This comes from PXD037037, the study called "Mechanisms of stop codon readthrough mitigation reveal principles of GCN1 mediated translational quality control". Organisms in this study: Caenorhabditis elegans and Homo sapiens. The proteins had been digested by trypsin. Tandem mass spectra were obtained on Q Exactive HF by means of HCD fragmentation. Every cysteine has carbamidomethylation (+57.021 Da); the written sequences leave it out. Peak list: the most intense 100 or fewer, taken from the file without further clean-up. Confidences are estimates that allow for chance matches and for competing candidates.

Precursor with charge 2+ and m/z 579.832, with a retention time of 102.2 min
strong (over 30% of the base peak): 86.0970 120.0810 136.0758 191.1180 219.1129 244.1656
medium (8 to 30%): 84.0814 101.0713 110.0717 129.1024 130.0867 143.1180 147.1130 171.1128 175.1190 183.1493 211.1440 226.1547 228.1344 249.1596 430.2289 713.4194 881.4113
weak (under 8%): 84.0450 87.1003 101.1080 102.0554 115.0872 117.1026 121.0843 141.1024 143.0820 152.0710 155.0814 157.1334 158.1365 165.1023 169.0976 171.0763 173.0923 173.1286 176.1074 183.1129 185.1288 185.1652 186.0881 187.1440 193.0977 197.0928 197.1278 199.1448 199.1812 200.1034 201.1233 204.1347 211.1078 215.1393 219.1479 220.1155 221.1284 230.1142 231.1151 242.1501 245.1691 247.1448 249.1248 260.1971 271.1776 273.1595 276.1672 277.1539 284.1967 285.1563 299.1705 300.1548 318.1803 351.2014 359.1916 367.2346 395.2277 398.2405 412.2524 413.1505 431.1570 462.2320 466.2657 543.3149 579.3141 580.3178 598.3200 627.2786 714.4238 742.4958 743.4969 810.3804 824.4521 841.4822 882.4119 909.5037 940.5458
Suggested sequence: AFVQGLIADPK, probability 0.99
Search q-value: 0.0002; Protein match: VWFA domain-containing protein (CELE_T19D12.4, O76836); Observed mass: 1157.649 Da
Assignments:
  147.1130 y1
  244.1656 y2
  359.1916 y3
  430.2289 y4
  543.3149 y5
  713.4194 y7
  841.4822 y8
  940.5458 y9
  219.1129 b2
  318.1803 b3
  129.1024 y1-H2O
  130.0867 y1-NH3
  226.1547 y2-H2O
  824.4521 y8-NH3
  191.1180 a2
  143.1180 int GL-CO
  157.1334 int IA-CO
  171.1128 int GL
  185.1288 int IA
  186.0881 int QG
  219.1479 int FV-CO
  228.1344 int VQ
  247.1448 int FV
  284.1967 int GLI
  285.1563 int VQG
  299.1705 int QGL
  300.1548 int IAD
  398.2405 int VQGL
  412.2524 int QGLI
  84.0450 Imm-Q-NH3
  84.0814 Imm-K-NH3
  86.0970 Imm-L/I
  101.0713 Imm-Q
  101.1080 Imm-K
  120.0810 Imm-F
  87.1003 Imm-L/I isotope
  121.0843 Imm-F isotope
  220.1155 b2 isotope
  245.1691 y2 isotope
  714.4238 y7 isotope